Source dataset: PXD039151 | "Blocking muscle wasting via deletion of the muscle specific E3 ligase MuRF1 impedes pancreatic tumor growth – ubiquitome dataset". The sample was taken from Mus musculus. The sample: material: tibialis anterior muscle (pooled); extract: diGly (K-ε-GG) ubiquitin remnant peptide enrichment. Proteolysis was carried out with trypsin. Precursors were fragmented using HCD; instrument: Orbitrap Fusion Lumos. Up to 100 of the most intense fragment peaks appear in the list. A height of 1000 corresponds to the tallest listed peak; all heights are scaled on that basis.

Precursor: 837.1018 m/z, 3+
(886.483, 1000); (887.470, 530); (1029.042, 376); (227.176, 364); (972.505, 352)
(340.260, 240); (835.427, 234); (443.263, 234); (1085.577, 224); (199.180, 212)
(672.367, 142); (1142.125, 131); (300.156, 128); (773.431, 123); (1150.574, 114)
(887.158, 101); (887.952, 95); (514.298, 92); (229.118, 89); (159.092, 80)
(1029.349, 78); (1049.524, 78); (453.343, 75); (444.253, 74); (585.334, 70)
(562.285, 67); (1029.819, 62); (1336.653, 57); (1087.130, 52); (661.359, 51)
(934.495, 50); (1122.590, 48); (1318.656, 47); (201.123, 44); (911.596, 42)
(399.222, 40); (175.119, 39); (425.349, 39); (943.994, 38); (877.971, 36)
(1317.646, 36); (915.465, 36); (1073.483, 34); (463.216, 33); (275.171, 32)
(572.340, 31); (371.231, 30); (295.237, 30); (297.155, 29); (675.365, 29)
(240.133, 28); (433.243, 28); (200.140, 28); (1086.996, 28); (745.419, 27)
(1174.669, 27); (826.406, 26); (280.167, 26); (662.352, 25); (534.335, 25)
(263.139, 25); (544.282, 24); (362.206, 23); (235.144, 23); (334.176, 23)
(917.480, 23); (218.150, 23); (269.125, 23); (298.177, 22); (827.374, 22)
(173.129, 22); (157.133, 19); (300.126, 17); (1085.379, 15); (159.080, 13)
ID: VEAVYVLGTQLWTDVYSAAPAGAK (firm)
Modifications: none; Calculated monoisotopic mass: 2508.2900 Da; Mass error: -2.6 ppm; Share of listed intensity explained: 28%; Cleavages seen: 16 of 23; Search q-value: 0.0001; Source protein: Protein-arginine deiminase type-2 (Padi2, Q08642); Organism: Mus musculus; Precursor neutral mass: 2508.284 Da; Residues the ladder does not order: V1-E2, L7-L11, P20-A21, A23-K24
Fragment matches:
- 159.092: Imm-W
- 200.140: y2-H2O+
- 201.123: a2+
- 218.150: y2+
- 229.118: b2+
- 240.133: int. AAP
- 275.171: y3+
- 297.155: int. APAG
- 300.156: b3+
- 334.176: int. AVY
- 362.206: int. VYV
- 371.231: a4+
- 399.222: b4+
- 433.243: int. AVYV
- 443.263: y5+
- 463.216: int. EAVY
- 514.298: y6+
- 544.282: b5-H2O+
- 562.285: b5+
- 585.334: y7+
- 661.359: b6+
- 672.367: y8+
- 835.427: y9+
- 917.480: y10-NH3+
- 934.495: y10+
- 1049.524: y11+
- 1150.574: y12+
- 1318.656: y13-H2O+
- 1336.653: y13+
Probable second peptide in the scan: LLLLIGDPEGPRLPYQAEFLVR (3+), giving y1+ 175.119, b2+ 227.176, b3+ 340.260, b4+ 453.343, y4+ 534.335, y9+ 1122.590